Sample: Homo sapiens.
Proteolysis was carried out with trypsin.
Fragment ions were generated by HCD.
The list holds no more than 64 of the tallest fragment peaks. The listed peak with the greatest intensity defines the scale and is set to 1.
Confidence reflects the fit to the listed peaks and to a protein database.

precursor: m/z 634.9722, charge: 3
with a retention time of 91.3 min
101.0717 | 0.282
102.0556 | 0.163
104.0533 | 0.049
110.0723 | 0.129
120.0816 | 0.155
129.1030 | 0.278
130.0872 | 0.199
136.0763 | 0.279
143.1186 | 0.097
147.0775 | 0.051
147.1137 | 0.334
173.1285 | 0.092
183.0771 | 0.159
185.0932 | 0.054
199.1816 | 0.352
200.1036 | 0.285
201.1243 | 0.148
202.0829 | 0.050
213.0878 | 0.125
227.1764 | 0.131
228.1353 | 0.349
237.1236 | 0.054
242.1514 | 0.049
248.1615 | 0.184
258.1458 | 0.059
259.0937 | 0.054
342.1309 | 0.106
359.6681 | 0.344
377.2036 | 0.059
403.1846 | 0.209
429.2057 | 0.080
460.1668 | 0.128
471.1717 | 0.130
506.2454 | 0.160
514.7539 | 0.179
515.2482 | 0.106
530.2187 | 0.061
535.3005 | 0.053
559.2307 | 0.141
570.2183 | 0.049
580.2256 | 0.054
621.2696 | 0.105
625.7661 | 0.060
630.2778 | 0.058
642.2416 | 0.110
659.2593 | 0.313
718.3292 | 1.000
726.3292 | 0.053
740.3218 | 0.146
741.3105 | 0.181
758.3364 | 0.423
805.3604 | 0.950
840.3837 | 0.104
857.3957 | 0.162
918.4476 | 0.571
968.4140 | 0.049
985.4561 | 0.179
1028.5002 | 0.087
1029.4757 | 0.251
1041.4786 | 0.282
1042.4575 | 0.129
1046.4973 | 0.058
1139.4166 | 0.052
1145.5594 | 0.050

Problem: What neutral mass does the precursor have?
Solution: Evaluating 3 × (m/z − 1.00728) gives 1901.895 Da.

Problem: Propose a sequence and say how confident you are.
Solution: AQSNEEVVQLSPDEETK
Confidence in the match: secure

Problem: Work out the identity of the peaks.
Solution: {"y1": 147.1137, "y2": 248.1615, "y3": 377.2036, "y4": 506.2454, "y5": 621.2696, "y6": 718.3292, "y6++": 359.6681, "y7": 805.3604, "y7++": 403.1846, "y8": 918.4476, "y9": 1046.4973, "y10": 1145.5594, "b2": 200.1036, "b5": 530.2187, "b6": 659.2593, "b7": 758.3364, "b8": 857.3957, "b9": 985.4561, "y1-H2O": 129.1030, "y1-NH3": 130.0872, "y9-H2O": 1028.5002, "y9-NH3": 1029.4757, "y9-H2O++": 514.7539, "y9-NH3++": 515.2482, "b2-NH3": 183.0771, "b6-NH3": 642.2416, "b7-H2O": 740.3218, "b7-NH3": 741.3105, "b8-NH3": 840.3837, "b9-NH3": 968.4140, "int(LS-CO)": 173.1285, "int(SP)": 185.0932, "int(LS)": 201.1243, "int(SN)": 202.0829, "int(PD)": 213.0878, "int(VQ)": 228.1353, "int(QL)": 242.1514, "int(EE)": 259.0937, "int(PDE)": 342.1309, "int(SNEE)": 460.1668, "int(PDEE)": 471.1717, "imm(Q)": 101.0717, "imm(E)": 102.0556}